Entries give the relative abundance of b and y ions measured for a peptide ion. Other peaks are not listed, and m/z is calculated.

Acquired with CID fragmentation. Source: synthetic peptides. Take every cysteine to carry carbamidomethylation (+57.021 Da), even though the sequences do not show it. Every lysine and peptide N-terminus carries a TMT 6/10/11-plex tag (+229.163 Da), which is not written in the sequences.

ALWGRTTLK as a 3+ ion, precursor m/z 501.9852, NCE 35
188.642 | 29 y1++,
301.207 | 177 b1,
376.276 | 853 y1,
407.250 | 1000 b5++,
414.291 | 353 b2,
424.282 | 29 y5++,
452.793 | 88 y6++,
457.774 | 118 b6++,
489.360 | 647 y2,
508.298 | 59 b7++,
545.832 | 265 y7++,
564.840 | 206 b8++,
590.407 | 441 y3,
600.371 | 265 b3,
602.374 | 471 y8++,
657.392 | 265 b4,
691.455 | 618 y4

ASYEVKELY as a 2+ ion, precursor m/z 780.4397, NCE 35
301.207 | 60 b1,
388.239 | 50 b2,
551.303 | 40 b3,
568.839 | 240 b6++,
633.361 | 1000 b7++,
680.345 | 250 b4,
689.903 | 520 b8++,
880.534 | 140 y5,
1009.577 | 70 y6,
1172.640 | 60 y7,
1259.672 | 120 y8

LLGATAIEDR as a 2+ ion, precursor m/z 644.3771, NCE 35
290.146 | 680 y2,
343.254 | 550 b1,
419.188 | 30 y3,
456.338 | 410 b2,
513.360 | 150 b3,
532.273 | 50 y4,
584.397 | 300 b4,
603.310 | 90 y5,
685.445 | 230 b5,
704.357 | 140 y6,
756.482 | 560 b6,
775.394 | 120 y7,
832.416 | 810 y8,
869.566 | 500 b7,
945.500 | 980 y9,
998.608 | 1000 b8,
1113.635 | 910 b9

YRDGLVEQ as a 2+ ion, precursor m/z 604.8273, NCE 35
276.119 | 30 y2,
361.195 | 30 b4++,
375.187 | 20 y3,
393.234 | 20 b1,
417.737 | 60 b5++,
467.271 | 170 b6++,
531.793 | 1000 b7++,
545.293 | 90 y5,
549.335 | 40 b2,
664.362 | 240 b3,
816.421 | 20 y7,
834.467 | 40 b5,
933.536 | 100 b6,
1062.578 | 100 b7

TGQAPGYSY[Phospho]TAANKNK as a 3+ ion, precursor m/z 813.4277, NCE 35
331.218 | 40 b1,
376.276 | 80 y1,
388.239 | 20 b2,
424.292 | 100 y3++,
481.313 | 130 y4++,
490.319 | 80 y2,
516.298 | 370 b3,
516.832 | 120 y5++,
552.351 | 130 y6++,
587.335 | 580 b4,
602.874 | 80 y7++,
684.388 | 30 b5,
724.389 | 40 y8++,
741.409 | 70 b6,
767.905 | 80 y9++,
847.577 | 80 y3,
849.437 | 90 y10++,
877.948 | 350 y11++,
904.473 | 140 b7,
926.474 | 1000 y12++,
961.620 | 160 y4,
974.982 | 180 b14++,
991.505 | 70 b8,
1032.004 | 110 b15++,
1032.657 | 250 y5,
1054.533 | 130 y15++,
1103.694 | 50 y6,
1204.741 | 10 y7,
1406.619 | 40 b11,
1477.656 | 30 b12,
1591.699 | 40 b13

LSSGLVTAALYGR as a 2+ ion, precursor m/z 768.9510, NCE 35
343.254 | 410 b1,
376.208 | 210 y7++,
395.204 | 70 y3,
430.286 | 200 b2,
508.288 | 70 y4,
510.795 | 10 y10++,
517.318 | 120 b3,
554.311 | 20 y11++,
574.340 | 170 b4,
579.325 | 110 y5,
597.828 | 20 y12++,
650.362 | 140 y6,
687.424 | 450 b5,
751.410 | 500 y7,
786.492 | 340 b6,
850.478 | 320 y8,
887.540 | 160 b7,
958.577 | 140 b8,
963.562 | 110 y9,
1020.584 | 290 y10,
1029.614 | 370 b9,
1107.616 | 300 y11,
1142.698 | 220 b10,
1194.648 | 1000 y12,
1305.762 | 50 b11,
1362.783 | 130 b12

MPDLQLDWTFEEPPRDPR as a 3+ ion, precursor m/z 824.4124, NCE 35
272.172 | 90 y2,
573.290 | 20 b3,
622.307 | 10 y10++,
1042.544 | 20 b7,
1043.019 | 10 b15++,
1100.533 | 1000 b16++

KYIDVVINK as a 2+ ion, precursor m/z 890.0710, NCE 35
376.276 | 150 y1,
489.805 | 70 b4++,
490.319 | 280 y2,
539.339 | 50 b5++,
587.428 | 260 b1,
588.873 | 120 b6++,
603.403 | 270 y3,
645.415 | 40 b7++,
702.471 | 210 y4,
750.491 | 170 b2,
801.540 | 780 y5,
863.576 | 130 b3,
916.567 | 160 y6,
978.602 | 1000 b4,
1029.651 | 120 y7,
1077.671 | 220 b5,
1176.739 | 310 b6,
1192.714 | 270 y8,
1289.823 | 220 b7,
1403.866 | 130 b8

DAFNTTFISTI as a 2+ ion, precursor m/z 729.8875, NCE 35
233.150 | 77 y2,
320.182 | 308 y3,
433.266 | 192 y4,
563.303 | 77 b3,
580.334 | 231 y5,
677.346 | 77 b4,
681.382 | 77 y6,
778.393 | 77 b5,
879.441 | 385 b6,
1026.509 | 615 b7,
1139.593 | 1000 b8,
1226.625 | 231 b9

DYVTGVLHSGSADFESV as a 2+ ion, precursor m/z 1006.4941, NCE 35
345.197 | 100 b1,
481.229 | 20 y4,
508.260 | 60 b2,
557.808 | 80 b8++,
601.324 | 80 b9++,
607.329 | 190 b3,
629.835 | 30 b10++,
673.351 | 100 b11++,
703.333 | 20 y14++,
708.377 | 110 b4,
708.870 | 30 b12++,
752.868 | 10 y15++,
754.325 | 10 y7,
765.398 | 200 b5,
766.383 | 1000 b13++,
811.347 | 60 y8,
834.399 | 20 y16++,
839.917 | 430 b14++,
864.466 | 490 b6,
898.379 | 140 y9,
904.439 | 960 b15++,
947.955 | 610 b16++,
977.551 | 570 b7,
1035.438 | 230 y10,
1114.609 | 300 b8,
1148.522 | 250 y11,
1201.641 | 130 b9,
1247.590 | 10 y12,
1258.663 | 30 b10,
1304.612 | 50 y13,
1345.695 | 20 b11,
1405.659 | 50 y14,
1416.732 | 20 b12,
1504.728 | 20 y15,
1531.759 | 30 b13,
1667.791 | 70 y16

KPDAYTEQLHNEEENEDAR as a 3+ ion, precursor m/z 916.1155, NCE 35
361.183 | 20 y3,
400.258 | 320 b3++,
435.776 | 20 b4++,
490.226 | 20 y4,
496.202 | 10 y8++,
517.308 | 60 b5++,
553.223 | 20 y9++,
567.832 | 80 b6++,
587.428 | 220 b1,
604.269 | 150 y5,
621.753 | 260 y10++,
632.353 | 130 b7++,
678.295 | 50 y11++,
684.481 | 50 b2,
696.382 | 600 b8++,
733.311 | 120 y6,
742.324 | 310 y12++,
752.924 | 370 b9++,
799.508 | 280 b3,
806.845 | 130 y13++,
821.454 | 260 b10++,
857.369 | 90 y14++,
862.354 | 530 y7,
878.475 | 330 b11++,
942.996 | 230 b12++,
974.419 | 180 y16++,
991.396 | 160 y8,
1007.518 | 120 b13++,
1033.608 | 40 b5,
1072.039 | 230 b14++,
1080.459 | 130 y18++,
1105.439 | 430 y9,
1129.061 | 50 b15++,
1134.656 | 30 b6,
1193.582 | 90 b16++,
1242.498 | 430 y10,
1251.095 | 1000 b17++,
1263.698 | 100 b7,
1286.614 | 120 b18++,
1355.582 | 100 y11,
1391.757 | 90 b8,
1504.841 | 170 b9,
1612.683 | 30 y13,
1641.900 | 10 b10,
1947.832 | 40 y16

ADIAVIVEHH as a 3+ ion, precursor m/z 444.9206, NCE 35
156.077 | 80 y1,
261.127 | 100 y4++,
293.136 | 60 y2,
301.207 | 90 b1,
317.669 | 330 y5++,
367.203 | 310 y6++,
402.722 | 30 y7++,
416.234 | 50 b2,
422.178 | 320 y3,
459.264 | 20 y8++,
521.247 | 980 y4,
529.318 | 240 b3,
589.343 | 200 b9++,
600.355 | 1000 b4,
634.331 | 690 y5,
699.424 | 1000 b5,
733.399 | 140 y6,
812.508 | 150 b6,
1040.619 | 20 b8